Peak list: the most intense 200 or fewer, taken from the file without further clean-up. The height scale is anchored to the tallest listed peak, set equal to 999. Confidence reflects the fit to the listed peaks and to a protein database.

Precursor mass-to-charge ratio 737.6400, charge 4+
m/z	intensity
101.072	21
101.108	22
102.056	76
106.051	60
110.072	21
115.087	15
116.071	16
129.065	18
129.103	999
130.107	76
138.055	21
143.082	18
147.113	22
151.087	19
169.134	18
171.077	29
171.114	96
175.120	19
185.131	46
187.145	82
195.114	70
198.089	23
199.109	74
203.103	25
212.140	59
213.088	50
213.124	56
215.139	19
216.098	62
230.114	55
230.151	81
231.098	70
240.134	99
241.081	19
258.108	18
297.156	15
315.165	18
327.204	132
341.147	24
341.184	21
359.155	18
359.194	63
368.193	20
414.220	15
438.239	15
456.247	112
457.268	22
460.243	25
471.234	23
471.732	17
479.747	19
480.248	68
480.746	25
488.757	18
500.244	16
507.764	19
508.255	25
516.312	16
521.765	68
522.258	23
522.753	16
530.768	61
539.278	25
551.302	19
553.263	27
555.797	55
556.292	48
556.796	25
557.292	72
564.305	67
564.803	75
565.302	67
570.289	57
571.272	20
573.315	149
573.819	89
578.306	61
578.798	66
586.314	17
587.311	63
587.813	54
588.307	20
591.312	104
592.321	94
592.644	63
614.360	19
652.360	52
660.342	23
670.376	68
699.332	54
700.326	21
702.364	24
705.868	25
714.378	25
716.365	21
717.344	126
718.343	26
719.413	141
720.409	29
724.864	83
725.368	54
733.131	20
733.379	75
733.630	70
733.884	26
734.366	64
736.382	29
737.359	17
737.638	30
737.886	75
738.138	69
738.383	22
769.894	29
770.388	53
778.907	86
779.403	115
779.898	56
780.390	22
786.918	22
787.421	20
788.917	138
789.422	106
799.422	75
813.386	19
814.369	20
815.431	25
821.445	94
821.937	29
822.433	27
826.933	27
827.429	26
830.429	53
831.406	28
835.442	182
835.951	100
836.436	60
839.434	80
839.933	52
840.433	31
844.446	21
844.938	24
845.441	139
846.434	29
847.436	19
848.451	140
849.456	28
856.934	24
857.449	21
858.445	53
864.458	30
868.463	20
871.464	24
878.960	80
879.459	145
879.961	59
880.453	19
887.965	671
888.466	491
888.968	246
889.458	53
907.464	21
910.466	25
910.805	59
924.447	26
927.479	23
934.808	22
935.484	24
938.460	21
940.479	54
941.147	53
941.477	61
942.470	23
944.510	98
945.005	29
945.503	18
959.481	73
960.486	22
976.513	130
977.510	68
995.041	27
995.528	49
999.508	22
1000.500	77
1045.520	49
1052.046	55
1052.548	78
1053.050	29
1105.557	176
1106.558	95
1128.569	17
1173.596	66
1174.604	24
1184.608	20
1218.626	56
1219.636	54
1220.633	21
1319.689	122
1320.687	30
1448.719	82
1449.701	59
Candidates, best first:
1. KTETQEKNTLPTKETIEQEKRSEIS (confidence 99%)
Precursor mass error: +5.5 ppm; Cleavages seen: 22 of 24; From protein: Thymosin beta-10 (TMSB10, P63313); Location: 20-44; Organism: Homo sapiens; Precursor neutral mass: 2946.531 Da; Order taken from the database: R21-E23
Peak identities: 106.051 = y1; 591.312 = y5; 719.413 = y6; 848.451 = y7; 976.513 = y8; 488.757 = y8++; 1105.557 = y9; 1218.626 = y10; 1319.689 = y11; 660.342 = y11++; 1448.719 = y12; 724.864 = y12++; 788.917 = y13++; 839.434 = y14++; 887.965 = y15++; 944.510 = y16++; 995.041 = y17++; 1052.046 = y18++; 940.479 = y24+++; 230.151 = b2; 359.194 = b3; 460.243 = b4; 588.307 = b5; 717.344 = b6; 845.441 = b7; 959.481 = b8; 480.248 = b8++; 530.768 = b9++; 1173.596 = b10; 587.311 = b10++; 910.466 = b23+++; 830.429 = y7-H2O; 831.406 = y7-NH3; 479.747 = y8-H2O++; 716.365 = y12-NH3++; 878.960 = y15-H2O++; 879.459 = y15-NH3++; 935.484 = y16-H2O++; 212.140 = b2-H2O; 213.124 = b2-NH3; 341.184 = b3-H2O; 570.289 = b5-H2O; 571.272 = b5-NH3; 699.332 = b6-H2O; 700.326 = b6-NH3; 414.220 = b7-H2O++; 471.234 = b8-H2O++; 521.765 = b9-H2O++; 522.258 = b9-NH3++; 578.306 = b10-H2O++; 578.798 = b10-NH3++; 856.934 = b15-NH3++; 101.108 = a1; 733.131 = prec-H2O++++; 733.379 = prec-NH3++++; 737.638 = prec++++; 171.114 = int(PT-CO); 187.145 = int(TL-CO); 198.089 = int(NT-H2O); 199.109 = int(PT); 203.103 = int(TE-CO); 213.088 = int(TE-H2O); 215.139 = int(TL); 216.098 = int(NT); 230.114 = int(TQ); 231.098 = int(TE); 258.108 = int(QE); 327.204 = int(PTK); 341.147 = int(ETQ-H2O); 359.155 = int(ETQ); 456.247 = int(PTKE); 500.244 = int(QEKN); 557.292 = int(PTKET); 670.376 = int(PTKETI); 101.072 = immonium Q; 102.056 = immonium E; 471.732 = b8-H2O++ M+1; 480.746 = b8++ M+1; 587.813 = b10++ M+1; 718.343 = b6 M+1; 725.368 = y12++ M+1; 733.630 = prec-NH3++++ M+1; 733.884 = prec-NH3++++ M+2; 737.886 = prec++++ M+1; 738.138 = prec++++ M+2; 738.383 = prec++++ M+3; 789.422 = y13++ M+1; 839.933 = y14++ M+1; 840.433 = y14++ M+2; 849.456 = y7 M+1; 879.961 = y15-NH3++ M+1; 888.466 = y15++ M+1; 888.968 = y15++ M+2; 910.805 = b23+++ M+1; 945.005 = y16++ M+1; 945.503 = y16++ M+2; 960.486 = b8 M+1; 977.510 = y8 M+1; 1052.548 = y18++ M+1; 1053.050 = y18++ M+2; 1106.558 = y9 M+1; 1174.604 = b10 M+1; 1219.636 = y10 M+1; 1220.633 = y10 M+2; 1320.687 = y11 M+1

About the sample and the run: The specimen is from Homo sapiens. Experimental condition: material: peripheral blood mononuclear cell culture supernatant; treatment: untreated control; extract: secreted proteins; method: Q Exactive shotgun proteomics. The technique used to fragment the peptides was HCD.